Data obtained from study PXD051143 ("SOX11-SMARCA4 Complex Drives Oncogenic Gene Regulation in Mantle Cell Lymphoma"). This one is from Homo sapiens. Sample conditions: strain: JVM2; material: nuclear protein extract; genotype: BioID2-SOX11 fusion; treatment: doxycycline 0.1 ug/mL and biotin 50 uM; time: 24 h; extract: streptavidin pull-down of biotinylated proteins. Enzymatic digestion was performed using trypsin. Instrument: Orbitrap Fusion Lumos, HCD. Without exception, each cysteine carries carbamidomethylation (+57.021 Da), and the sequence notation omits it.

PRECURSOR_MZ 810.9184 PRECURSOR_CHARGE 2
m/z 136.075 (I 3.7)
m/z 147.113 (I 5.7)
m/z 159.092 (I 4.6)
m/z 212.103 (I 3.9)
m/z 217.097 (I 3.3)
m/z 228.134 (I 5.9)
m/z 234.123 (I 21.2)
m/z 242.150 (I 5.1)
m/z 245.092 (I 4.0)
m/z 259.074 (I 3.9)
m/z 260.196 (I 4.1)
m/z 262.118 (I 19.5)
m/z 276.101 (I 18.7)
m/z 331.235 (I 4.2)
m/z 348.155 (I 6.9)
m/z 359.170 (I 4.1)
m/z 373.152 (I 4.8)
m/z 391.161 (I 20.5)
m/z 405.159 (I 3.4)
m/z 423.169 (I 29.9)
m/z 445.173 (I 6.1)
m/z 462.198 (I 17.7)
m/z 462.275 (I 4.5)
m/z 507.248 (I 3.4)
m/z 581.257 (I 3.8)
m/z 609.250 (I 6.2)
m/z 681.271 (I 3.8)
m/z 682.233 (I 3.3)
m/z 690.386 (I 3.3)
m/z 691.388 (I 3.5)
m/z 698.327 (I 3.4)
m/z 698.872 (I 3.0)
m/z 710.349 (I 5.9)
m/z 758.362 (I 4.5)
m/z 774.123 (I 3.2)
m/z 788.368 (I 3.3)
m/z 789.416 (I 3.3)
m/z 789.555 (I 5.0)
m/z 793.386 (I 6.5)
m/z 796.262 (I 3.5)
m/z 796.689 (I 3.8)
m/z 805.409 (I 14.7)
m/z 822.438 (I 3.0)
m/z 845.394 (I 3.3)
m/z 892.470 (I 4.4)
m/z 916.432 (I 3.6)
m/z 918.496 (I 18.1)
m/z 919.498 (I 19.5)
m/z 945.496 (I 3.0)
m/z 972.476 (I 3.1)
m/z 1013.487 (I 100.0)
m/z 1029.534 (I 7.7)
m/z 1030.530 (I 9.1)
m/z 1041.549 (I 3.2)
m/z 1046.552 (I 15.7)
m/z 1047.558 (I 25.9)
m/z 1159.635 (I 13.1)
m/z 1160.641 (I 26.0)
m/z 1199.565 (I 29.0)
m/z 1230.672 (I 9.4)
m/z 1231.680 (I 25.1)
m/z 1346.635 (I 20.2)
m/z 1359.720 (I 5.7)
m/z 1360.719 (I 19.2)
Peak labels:
  147.11 y1
  260.20 y2
  331.24 y3
  462.28 y4
  690.39 y6
  805.41 y7
  918.50 y8
  1046.55 y9
  1159.64 y10
  1230.67 y11
  1359.72 y12
  262.12 b2
  391.16 b3
  462.20 b4
  1029.53 y9-17
  245.09 b2-17
  373.15 b3-18
  445.17 b4-17
  234.12 a2
  348.16 internal-FEA
  919.50 y8 isotope
  1030.53 y9-17 isotope
Likeliest peptide: NFEALQIDDIMAIK [firm]
Modified residues: none
Elemental formula: C72H117N17O23S
Theoretical neutral mass: 1619.8229 Da
Precursor error: -0.4 ppm
Backbone bonds with an ion: 11 of 13
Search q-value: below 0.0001
Protein match: HMG box transcription factor BBX (BBX, Q8WY36)
Protein's organism: Homo sapiens
Measured neutral mass: 1619.822 Da
Probably mixed in: M(ox)QFWPASYLCFR (2+), giving b2 276.10, b3 423.17, b4 609.25, y5 758.36, y6 845.39, y7 916.43, y8 1013.49, y9 1199.57, y10 1346.64